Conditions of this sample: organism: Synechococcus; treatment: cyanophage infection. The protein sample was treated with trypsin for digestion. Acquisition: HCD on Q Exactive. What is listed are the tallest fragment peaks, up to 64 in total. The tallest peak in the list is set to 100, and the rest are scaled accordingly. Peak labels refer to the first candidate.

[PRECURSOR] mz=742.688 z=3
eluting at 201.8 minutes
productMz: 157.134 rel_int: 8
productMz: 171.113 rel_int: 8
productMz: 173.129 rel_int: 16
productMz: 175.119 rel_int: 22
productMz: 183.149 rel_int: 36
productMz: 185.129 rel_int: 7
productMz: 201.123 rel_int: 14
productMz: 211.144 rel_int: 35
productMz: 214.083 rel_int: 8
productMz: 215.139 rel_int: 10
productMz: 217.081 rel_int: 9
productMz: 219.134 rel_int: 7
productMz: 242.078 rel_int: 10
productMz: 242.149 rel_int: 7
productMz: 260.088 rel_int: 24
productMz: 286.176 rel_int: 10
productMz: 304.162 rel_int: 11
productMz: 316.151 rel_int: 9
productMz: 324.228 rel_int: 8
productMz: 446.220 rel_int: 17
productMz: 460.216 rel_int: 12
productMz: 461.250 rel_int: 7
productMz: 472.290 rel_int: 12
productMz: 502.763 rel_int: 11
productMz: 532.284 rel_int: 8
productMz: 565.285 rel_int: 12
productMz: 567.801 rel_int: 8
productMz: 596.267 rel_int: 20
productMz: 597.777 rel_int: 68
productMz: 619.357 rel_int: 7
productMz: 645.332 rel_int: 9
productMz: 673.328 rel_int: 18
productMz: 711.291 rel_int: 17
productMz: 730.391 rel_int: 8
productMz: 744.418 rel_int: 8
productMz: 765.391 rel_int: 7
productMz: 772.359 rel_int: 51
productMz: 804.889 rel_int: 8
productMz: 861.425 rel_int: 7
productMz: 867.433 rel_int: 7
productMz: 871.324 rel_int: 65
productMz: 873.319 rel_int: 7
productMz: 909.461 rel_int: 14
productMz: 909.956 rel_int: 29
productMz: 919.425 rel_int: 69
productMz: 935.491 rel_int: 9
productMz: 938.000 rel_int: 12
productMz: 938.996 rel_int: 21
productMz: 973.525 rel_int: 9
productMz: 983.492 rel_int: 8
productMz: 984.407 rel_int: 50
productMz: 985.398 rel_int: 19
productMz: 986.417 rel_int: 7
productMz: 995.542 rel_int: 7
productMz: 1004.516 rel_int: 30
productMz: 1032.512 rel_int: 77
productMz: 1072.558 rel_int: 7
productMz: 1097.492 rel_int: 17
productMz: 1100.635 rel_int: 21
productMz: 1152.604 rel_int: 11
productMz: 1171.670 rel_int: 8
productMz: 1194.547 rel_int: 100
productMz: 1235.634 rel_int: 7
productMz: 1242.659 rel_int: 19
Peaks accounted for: 175.12 y1; 304.16 y2; 596.27 y4; 711.29 y5; 871.32 y6; 984.41 y7; 1097.49 y8; 1194.55 y9; 597.78 y9++; 772.36 b8; 919.43 b9; 460.22 b9++; 1032.51 b10; 565.29 b11++; 1242.66 b12; 1004.52 a10; 171.11 int GI; 183.15 int LP-CO; 211.14 int LP; 324.23 int LPL
Assignment: SGGREGIDFLPLIC(+57.02)DYEER, probability 99%
Theoretical neutral mass: 2225.0423 Da | Neutral mass: 2225.042 Da | Residues the ladder does not order: S1-D8, Y16-E17